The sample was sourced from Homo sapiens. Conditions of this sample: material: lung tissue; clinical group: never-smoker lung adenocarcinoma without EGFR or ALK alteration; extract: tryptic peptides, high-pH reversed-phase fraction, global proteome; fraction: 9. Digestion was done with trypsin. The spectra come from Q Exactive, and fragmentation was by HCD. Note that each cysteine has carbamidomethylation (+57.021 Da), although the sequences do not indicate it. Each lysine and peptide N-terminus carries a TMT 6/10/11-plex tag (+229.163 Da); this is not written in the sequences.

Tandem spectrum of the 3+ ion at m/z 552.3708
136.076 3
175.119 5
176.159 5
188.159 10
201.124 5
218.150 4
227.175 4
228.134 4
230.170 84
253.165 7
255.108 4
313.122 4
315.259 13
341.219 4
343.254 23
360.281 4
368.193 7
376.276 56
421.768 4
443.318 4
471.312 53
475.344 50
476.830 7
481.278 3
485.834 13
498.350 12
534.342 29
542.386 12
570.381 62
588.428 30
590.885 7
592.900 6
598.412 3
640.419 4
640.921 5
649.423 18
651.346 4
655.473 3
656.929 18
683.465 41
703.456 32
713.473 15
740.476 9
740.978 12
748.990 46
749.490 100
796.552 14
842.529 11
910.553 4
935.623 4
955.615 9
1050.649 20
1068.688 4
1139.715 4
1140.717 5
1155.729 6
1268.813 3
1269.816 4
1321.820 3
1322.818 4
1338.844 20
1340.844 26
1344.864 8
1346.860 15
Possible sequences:
* LQVLLRDIVK (99%)
Calculated monoisotopic mass: 1654.0911 Da; Matched intensity: 61%; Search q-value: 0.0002; Protein's organism: Homo sapiens
Peak labels: y1 376.276, y2 475.344, y3 588.428, y4 703.456, y8++ 592.900, y9++ 656.929, b1 343.254, b2 471.312, b3 570.381, b4 683.465, b5 796.552, b6++ 476.830, b7++ 534.342, b8++ 590.885, b9++ 640.419, y5-NH3 842.529, y5-NH3++ 421.768, y6-NH3 955.615, y7-NH3 1068.688, b6-NH3 935.623, b7-NH3 1050.649, a1 315.259, a2 443.318, a3 542.386, a4 655.473, int(LL) 227.175, int(QV) 228.134, int(QVL) 341.219, cleaved tag 230.170, b9++ isotope 640.921